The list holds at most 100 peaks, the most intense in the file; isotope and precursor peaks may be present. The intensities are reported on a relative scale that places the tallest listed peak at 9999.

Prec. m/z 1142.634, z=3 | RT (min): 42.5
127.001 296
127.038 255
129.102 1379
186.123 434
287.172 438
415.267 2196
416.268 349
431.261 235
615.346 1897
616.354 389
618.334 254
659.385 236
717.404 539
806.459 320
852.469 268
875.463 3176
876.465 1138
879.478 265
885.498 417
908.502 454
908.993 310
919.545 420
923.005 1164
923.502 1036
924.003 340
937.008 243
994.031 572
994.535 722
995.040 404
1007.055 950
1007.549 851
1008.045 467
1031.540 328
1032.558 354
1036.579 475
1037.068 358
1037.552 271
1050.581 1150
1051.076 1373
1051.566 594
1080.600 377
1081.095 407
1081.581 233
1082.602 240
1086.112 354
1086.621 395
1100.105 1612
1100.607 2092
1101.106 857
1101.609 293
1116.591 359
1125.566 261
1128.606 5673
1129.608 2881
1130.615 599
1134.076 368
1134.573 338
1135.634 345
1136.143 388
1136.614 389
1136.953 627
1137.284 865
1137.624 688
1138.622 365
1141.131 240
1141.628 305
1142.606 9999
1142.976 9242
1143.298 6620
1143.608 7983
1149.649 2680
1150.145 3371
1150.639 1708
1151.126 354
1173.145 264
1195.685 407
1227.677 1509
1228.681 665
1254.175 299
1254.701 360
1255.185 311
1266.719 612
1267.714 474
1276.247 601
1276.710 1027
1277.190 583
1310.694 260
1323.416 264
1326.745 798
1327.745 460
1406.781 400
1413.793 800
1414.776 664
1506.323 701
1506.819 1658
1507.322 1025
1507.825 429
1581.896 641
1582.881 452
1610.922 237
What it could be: {"KTGKPFFLYLAFPAPHGNLVVPGVPYPSGGGLK": "99%"}
Mods: none
Theoretical neutral mass: 3424.8700 Da
Share of listed intensity explained: 56%
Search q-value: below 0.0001
Measured neutral mass: 3424.880 Da
Order not fixed by the main ion series: K1-G3, P5-F6, P13-A14, P15-H16, G23-V24, P25-Y26, P27-S28, G29-K33
Peak assignments: 129.102 y1-H2O; 186.123 internal-GK; 287.172 b3; 415.267 b4; 416.268 b4 isotope; 431.261 y5; 615.346 y7; 616.354 y7 isotope; 618.334 internal-PHGNLV; 659.385 b6; 806.459 b7; 875.463 y9; 876.465 y9 isotope; 908.502 b16²⁺; 919.545 b8; 923.005 y19²⁺; 923.502 y19²⁺ isotope; 924.003 y19²⁺ 2nd isotope; 937.008 b17²⁺; 994.031 b18²⁺; 994.535 b18²⁺ isotope; 995.040 b18²⁺ 2nd isotope; 1007.055 y21²⁺; 1007.549 y21²⁺ isotope; 1008.045 y21²⁺ 2nd isotope; 1031.540 y11; 1050.581 b19²⁺; 1051.076 b19²⁺ isotope; 1080.600 y22²⁺; 1081.095 y22²⁺ isotope; 1082.602 b9; 1100.105 b20²⁺; 1100.607 b20²⁺ isotope; 1101.106 b20²⁺ 2nd isotope; 1101.609 b20²⁺ 3rd isotope; 1128.606 y12; 1129.608 y12 isotope; 1130.615 y12 2nd isotope; 1136.614 parent-H2O³⁺; 1136.953 parent-H2O³⁺ isotope; 1137.284 parent-H2O³⁺ 2nd isotope; 1137.624 parent-H2O³⁺ 3rd isotope; 1149.649 b21²⁺; 1150.145 b21²⁺ isotope; 1150.639 b21²⁺ 2nd isotope; 1195.685 b10; 1227.677 y13; 1228.681 y13 isotope; 1254.175 y25²⁺; 1266.719 b11; 1267.714 b11 isotope; 1310.694 y26²⁺; 1326.745 y14; 1327.745 y14 isotope; 1413.793 b12; 1506.323 y29²⁺; 1506.819 y29²⁺ isotope; 1507.322 y29²⁺ 2nd isotope; 1507.825 y29²⁺ 3rd isotope; 1581.896 b14; 1610.922 y17

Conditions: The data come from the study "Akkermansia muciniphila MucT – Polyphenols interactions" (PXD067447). The material is from Akkermansia muciniphila ATCC BAA-835. Conditions of this sample: strain: MucT (ATCC BAA-835); material: cells; medium: basal medium; treatment: vehicle control; time: 12 h. The digesting enzyme was trypsin. Tandem mass spectra were obtained on Orbitrap Exploris 480 by means of HCD fragmentation.